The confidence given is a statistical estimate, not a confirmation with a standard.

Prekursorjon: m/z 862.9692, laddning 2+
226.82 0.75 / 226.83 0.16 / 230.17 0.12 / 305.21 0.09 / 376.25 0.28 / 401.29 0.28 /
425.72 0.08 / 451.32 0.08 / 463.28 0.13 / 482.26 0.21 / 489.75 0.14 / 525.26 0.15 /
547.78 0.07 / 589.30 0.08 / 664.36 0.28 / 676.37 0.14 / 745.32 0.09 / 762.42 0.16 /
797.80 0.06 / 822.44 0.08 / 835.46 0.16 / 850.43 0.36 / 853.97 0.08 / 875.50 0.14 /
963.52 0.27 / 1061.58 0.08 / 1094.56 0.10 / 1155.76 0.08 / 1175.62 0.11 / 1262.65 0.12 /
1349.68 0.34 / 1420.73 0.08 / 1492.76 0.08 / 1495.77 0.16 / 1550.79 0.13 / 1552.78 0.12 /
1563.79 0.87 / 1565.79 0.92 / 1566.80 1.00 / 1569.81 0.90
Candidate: (tmtpro)-ASSNWIMTELLR
Estimated probability: 99%
Next best: nothing close
Chemical formula: C70[13C]7H126N18[15N]2O22S | Calculated monoisotopic mass: 1723.9252 Da | Backbone bonds with an ion: 8 of 11 | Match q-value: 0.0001 | Source protein: Aspartyl/glutamyl-tRNA(Asn/Gln) amidotransferase subunit B (gatB, P61341) | Location: 342-353 | Organism: Bdellovibrio bacteriovorus | Precursor neutral mass: 1723.924 Da | Residues whose order the peaks leave open: T8-E9, L10-R12
Identified fragments:
850.43  b5
1349.68  y11
664.36  b4
376.25  b1
401.29  y3
963.52  b6
762.42  y6
875.50  y7
463.28  b2
1262.65  y10
1175.62  y9
1094.56  b7
305.21  intact tag
853.97  prec-H2O^2
1061.58  y8
822.44  a5

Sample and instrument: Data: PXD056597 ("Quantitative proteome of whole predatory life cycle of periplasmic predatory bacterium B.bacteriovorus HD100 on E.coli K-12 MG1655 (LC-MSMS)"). Sample species: Bdellovibrio bacteriovorus HD100. Conditions of this sample: strain: HD100 and K-12 MG1655; material: cell pellet; genotype: wild type; medium: Ca/HEPES buffer. Digestion of the proteins employed trypsin. The experiment used Orbitrap Fusion Lumos as its mass spectrometer.